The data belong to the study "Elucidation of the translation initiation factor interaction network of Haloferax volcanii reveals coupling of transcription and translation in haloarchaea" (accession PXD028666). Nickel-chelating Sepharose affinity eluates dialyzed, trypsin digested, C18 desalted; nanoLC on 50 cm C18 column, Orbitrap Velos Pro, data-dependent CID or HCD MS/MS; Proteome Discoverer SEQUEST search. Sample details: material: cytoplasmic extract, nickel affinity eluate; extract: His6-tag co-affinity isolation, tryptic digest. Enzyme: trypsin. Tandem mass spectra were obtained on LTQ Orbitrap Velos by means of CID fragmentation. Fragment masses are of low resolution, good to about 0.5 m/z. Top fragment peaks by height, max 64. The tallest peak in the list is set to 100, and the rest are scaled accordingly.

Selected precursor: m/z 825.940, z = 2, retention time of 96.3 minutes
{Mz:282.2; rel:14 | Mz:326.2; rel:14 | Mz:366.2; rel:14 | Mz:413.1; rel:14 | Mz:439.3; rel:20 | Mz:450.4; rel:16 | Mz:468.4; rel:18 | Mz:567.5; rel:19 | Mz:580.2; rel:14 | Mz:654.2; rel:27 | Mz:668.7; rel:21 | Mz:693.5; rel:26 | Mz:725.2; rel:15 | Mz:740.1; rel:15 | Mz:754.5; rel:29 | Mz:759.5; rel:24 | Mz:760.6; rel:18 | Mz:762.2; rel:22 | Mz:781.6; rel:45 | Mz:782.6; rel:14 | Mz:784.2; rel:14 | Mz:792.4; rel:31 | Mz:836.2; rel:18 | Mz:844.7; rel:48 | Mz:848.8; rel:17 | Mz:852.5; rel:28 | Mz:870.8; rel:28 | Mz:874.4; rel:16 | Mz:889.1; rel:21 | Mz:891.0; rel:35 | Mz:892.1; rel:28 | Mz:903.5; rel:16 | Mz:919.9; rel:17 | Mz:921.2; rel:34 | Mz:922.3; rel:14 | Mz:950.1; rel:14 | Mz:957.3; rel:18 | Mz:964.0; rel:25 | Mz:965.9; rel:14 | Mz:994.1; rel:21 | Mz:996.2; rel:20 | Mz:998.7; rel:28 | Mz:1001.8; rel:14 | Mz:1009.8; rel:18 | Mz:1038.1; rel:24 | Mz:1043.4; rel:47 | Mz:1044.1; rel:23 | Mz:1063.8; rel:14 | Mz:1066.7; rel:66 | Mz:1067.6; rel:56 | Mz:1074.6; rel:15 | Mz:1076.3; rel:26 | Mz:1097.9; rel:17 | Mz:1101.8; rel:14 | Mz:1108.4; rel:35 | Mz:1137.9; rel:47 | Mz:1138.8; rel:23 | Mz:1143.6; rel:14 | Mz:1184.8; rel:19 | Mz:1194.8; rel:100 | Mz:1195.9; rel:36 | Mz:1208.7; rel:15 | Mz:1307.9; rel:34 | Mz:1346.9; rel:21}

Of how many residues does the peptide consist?
17 amino acid residues.

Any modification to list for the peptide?
No, there is none to report.

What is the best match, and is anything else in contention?
GNTAIGAGDLLTVYSAK
Probability correct: 99%
Competing matches: none

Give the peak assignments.
326.2 (b4-H2O) | 439.3 (b5-H2O) | 450.4 (y4-H2O) | 468.4 (y4) | 567.5 (y5 or b7-H2O) | 668.7 (y6) | 781.6 (y7) | 782.6 (y7 isotope) | 1009.8 (y9) | 1066.7 (y10) | 1067.6 (y10 isotope) | 1137.9 (y11) | 1138.8 (y11 isotope) | 1194.8 (y12) | 1195.9 (y12 isotope) | 1307.9 (y13) | 1346.9 (b14)

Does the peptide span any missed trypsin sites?
None present.

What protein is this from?
TrkA family potassium uptake protein (GOC85_05230, A0A8T5D1W3), residues 194 to 210 (shared; other genes: 1).

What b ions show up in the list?
b14.